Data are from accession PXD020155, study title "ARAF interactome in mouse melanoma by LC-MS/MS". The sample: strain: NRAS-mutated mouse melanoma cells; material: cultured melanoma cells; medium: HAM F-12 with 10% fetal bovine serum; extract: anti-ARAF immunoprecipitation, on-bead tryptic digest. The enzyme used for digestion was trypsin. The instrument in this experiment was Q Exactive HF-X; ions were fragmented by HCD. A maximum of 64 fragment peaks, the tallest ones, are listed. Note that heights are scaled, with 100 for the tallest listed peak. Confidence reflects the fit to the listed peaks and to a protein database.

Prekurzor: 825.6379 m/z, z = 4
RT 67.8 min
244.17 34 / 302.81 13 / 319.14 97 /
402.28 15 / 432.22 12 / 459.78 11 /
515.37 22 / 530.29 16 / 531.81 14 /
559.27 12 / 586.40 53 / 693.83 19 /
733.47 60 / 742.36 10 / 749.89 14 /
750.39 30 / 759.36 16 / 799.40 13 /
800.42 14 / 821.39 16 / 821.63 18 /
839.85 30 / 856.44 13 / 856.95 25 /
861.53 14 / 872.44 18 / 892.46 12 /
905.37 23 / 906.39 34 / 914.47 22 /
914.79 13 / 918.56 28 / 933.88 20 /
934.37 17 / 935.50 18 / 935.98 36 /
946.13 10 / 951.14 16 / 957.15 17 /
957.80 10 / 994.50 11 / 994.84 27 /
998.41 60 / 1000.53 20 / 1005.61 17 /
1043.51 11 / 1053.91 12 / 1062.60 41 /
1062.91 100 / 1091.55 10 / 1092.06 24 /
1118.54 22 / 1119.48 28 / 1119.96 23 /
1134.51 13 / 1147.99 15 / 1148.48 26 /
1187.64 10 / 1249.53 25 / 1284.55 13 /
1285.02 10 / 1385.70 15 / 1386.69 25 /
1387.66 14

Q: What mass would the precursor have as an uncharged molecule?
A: From (m/z − 1.00728) × 4 we get 3298.522 Da.

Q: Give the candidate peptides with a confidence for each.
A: [Acetyl]-STFRQEDVEDHYEMGEELGSGQFAIVRK
Assignment confidence: almost certain

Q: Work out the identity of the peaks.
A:
1062.91 → b17^2
733.47 → y6
998.41 → b16^2
586.40 → y5
1062.60 → y10
906.39 → b7
839.85 → b13^2
918.56 → y8
1119.48 → b18^2
1249.53 → b10
905.37 → b14^2
515.37 → y4
933.88 → b15^2
821.39 → precursor-17^4
402.28 → y3
1147.99 → b19^2
861.53 → y7
531.81 → y10^2
1134.51 → b9
1053.91 → b17-18^2
459.78 → y8^2
Probable second peptide in the scan: NGFIQSLKDDPSQSANVLGEAQKLNDSQAPK, charge 4, m/z 825.67; its peaks: y2 244.17, b3 319.14, b4 432.22, y5 530.29, y7 759.36, y8 872.44, b10 1118.54, y13 1385.70